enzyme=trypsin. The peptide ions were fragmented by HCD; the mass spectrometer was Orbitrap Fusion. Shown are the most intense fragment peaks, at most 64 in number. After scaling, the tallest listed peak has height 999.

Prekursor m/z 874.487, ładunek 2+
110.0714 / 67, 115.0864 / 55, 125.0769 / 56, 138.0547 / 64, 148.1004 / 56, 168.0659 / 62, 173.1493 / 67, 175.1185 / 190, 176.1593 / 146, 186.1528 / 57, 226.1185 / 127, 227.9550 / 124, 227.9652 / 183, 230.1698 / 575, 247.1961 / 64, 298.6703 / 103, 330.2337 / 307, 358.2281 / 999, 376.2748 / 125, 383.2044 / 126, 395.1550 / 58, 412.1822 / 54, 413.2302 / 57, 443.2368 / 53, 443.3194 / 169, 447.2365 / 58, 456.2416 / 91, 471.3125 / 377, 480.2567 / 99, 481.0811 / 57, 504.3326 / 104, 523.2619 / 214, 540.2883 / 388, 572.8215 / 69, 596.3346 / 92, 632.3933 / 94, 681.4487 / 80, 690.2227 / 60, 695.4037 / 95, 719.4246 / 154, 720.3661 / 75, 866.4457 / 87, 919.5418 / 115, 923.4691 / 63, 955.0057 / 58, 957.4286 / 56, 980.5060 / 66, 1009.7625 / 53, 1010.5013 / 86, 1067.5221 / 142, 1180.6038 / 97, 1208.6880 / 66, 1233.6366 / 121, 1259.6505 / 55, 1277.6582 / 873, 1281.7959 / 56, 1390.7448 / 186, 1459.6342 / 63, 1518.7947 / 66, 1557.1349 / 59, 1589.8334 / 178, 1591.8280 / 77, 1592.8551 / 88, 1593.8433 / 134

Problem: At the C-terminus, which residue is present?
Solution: Arginine, symbol R.

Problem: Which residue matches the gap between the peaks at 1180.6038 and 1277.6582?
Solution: Delta = 97.0544; match: proline (P) (residue mass 97.0528).

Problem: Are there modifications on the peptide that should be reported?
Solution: Yes, it bears a TMT 6/10/11-plex tag on the N-terminus.

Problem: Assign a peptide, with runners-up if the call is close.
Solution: (tmt)-QLPLGSGPAGTPPGNR
Posterior probability: 0.99

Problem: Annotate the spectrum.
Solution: {"175.1185": "y1", "443.2368": "y4", "540.2883": "y5", "866.4457": "y9", "923.4691": "y10", "1010.5013": "y11", "1067.5221": "y12", "1180.6038": "y13", "1277.6582": "y14", "1390.7448": "y15", "358.2281": "b1", "471.3125": "b2", "681.4487": "b4", "1208.6880": "b11", "523.2619": "y5-17", "1259.6505": "y14-18", "330.2337": "a1", "443.3194": "a2", "226.1185": "internal GPA", "230.1698": "tag ion"}

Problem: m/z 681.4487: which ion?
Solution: The peak at m/z 681.4487 is b4: the first 4 residues (QLPL), charge 1+.